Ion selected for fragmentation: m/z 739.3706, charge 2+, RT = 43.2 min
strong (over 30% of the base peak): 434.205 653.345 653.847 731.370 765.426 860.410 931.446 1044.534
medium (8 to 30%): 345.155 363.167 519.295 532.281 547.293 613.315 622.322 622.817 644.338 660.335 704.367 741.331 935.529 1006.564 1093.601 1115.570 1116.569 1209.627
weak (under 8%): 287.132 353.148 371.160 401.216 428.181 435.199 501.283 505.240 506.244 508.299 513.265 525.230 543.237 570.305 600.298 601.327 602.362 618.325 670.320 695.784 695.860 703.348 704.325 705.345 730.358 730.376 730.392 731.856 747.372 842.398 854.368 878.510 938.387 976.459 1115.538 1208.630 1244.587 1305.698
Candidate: FSQAIAEAQEIDR 0.99
Share of listed intensity explained: 48%
Cleavages seen: 8 of 12
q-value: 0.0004
Observed mass: 1476.727 Da
Peak labels: {"345.155": "b3-H2O", "363.167": "b3", "434.205": "b4", "519.295": "a5", "532.281": "y4", "547.293": "b5", "613.315": "y11-H2O^2", "618.325": "b6", "622.322": "y11^2", "660.335": "y5", "730.358": "p-H2O^2", "731.370": "y6", "747.372": "b7", "842.398": "y7-H2O", "860.410": "y7", "931.446": "y8", "1044.534": "y9", "1115.570": "y10", "1116.569": "y10 isotope"}

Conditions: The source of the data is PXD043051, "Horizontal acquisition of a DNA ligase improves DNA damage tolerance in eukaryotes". Sample source (organism): Adineta vaga. Conditions of this sample: material: whole animal soluble protein extract. The protease used was trypsin. Acquisition was done on timsTOF Pro.